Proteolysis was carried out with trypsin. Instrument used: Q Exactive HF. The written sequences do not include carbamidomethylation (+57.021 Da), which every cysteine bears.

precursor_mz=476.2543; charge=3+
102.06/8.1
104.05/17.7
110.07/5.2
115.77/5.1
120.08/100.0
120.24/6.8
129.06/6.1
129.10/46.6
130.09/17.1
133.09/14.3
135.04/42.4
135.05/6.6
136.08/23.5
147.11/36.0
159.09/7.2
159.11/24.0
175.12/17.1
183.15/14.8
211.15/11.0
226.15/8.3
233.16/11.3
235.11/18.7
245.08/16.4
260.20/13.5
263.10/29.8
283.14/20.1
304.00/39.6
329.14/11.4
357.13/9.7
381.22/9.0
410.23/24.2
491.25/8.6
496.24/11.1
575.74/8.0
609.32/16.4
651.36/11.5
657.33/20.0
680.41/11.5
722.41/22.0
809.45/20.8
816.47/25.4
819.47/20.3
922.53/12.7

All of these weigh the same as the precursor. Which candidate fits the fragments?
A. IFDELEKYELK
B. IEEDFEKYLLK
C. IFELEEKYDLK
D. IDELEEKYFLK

Choose A, IFDELEKYELK. The counts of b and y ions that match are 6 for A, 3 for B, 3 for C and 3 for D.

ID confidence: almost certain, 99%
Peak annotations: 102.06 [imm(E)], 120.08 [imm(F)], 129.10 [y1-H2O], 130.09 [y1-NH3], 136.08 [imm(Y)], 147.11 [y1], 233.16 [a2], 260.20 [y2], 657.33 [y10 2+], 680.41 [y5], 809.45 [y6], 922.53 [y7]